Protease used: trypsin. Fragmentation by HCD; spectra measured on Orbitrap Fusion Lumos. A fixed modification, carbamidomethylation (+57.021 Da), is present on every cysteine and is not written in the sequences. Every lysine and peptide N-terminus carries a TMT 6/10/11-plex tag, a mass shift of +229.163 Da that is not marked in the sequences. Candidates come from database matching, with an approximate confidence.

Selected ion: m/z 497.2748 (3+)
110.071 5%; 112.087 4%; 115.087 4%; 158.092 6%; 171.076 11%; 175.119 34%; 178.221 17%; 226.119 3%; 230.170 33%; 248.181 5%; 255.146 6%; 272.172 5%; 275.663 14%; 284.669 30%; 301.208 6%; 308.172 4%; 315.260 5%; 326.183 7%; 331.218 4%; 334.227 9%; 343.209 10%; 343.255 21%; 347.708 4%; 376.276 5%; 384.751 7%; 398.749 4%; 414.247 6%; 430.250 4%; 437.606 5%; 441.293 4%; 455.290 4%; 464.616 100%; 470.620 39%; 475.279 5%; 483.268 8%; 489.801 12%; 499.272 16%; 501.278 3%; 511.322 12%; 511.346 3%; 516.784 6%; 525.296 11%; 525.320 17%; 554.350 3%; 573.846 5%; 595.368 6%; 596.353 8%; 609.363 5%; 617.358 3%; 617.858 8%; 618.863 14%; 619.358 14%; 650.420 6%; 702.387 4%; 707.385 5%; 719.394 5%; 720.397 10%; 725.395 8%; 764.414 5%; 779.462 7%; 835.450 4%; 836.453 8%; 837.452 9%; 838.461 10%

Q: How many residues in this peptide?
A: The peptide is 11 residues long.

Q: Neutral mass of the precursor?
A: 1488.803 Da, from (m/z − 1.00728) × 3.

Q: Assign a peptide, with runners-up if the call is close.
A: LPARELS[+79.9663]APAR
Estimated confidence: 0.99

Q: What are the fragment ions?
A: 112.087 immonium R-NH3, 158.092 y_1-NH3, 175.119 y_1, 230.170 tag ion, 315.260 a_1, 326.183 y_3-NH3, 334.227 b_4++, 343.209 y_3, 343.255 b_1, 398.749 b_5++, 414.247 y_4, 455.290 b_6++, 464.616 parent-H3PO4+++, 483.268 y_5-H3PO4, 489.801 b_7-H3PO4++, 511.346 b_3, 525.296 y_10-H3PO4++, 525.320 b_8-H3PO4++, 573.846 b_9-H3PO4++, 596.353 y_6-H3PO4, 609.363 b_10-H3PO4++, 650.420 b_4-NH3, 725.395 y_7-H3PO4, 779.462 b_5-NH3

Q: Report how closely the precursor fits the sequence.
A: The error is +0.6 ppm relative to the theoretical m/z of 497.2745.

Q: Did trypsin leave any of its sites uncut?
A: It contains 1, located after R4.